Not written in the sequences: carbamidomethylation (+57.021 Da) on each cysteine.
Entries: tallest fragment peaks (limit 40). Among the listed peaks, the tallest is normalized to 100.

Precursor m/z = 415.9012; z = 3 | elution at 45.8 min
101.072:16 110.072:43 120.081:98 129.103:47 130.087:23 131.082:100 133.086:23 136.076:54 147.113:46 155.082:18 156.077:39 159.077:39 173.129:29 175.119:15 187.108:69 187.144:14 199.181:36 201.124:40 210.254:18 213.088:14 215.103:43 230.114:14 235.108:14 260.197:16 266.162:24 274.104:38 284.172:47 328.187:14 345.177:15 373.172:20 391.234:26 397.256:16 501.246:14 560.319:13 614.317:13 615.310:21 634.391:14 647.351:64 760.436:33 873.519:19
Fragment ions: 131.082 (a(2)), 187.108 (internal-DV-CO), 647.351 (y(5)), 136.076 (Imm-Y), 284.172 (y(2)), 129.103 (y(1)-H2O), 147.113 (y(1)), 215.103 (internal-DV), 110.072 (Imm-H), 201.124 (internal-IS), 159.077 (b(2)), 274.104 (b(3)), 760.436 (y(6)), 173.129 (internal-IS-CO), 266.162 (y(2)-H2O), 130.087 (y(1)-NH3), 373.172 (b(4)), 873.519 (y(7)), 397.256 (y(3)), 345.177 (a(4)), 501.246 (internal-SYLH), 328.187 (internal-DVL), 560.319 (y(4))
Top hit: SADVLISYLHK (almost certain)
PTMs: none | Molecular formula: C57H92N14O17 | Theoretical neutral mass: 1244.6765 Da | Precursor mass error: +4.2 ppm | Explained intensity: 68% | Backbone bonds with an ion: 9 of 10 | Protein match: Calsequestrin (LOC116295963, A0A6P8I4Q8) | Protein positions: 144-154 | Order not fixed by the main ion series: S1-A2

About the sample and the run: Source species: Actinia fragacea. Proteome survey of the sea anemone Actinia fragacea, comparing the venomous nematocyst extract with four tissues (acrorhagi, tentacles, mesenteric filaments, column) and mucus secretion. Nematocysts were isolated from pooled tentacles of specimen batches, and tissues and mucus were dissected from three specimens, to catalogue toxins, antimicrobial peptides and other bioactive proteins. Sample conditions: extract: SDT buffer protein extract, trypsin digest. Digestion was done with trypsin. Acquisition details: instrument Q Exactive HF, fragmentation HCD.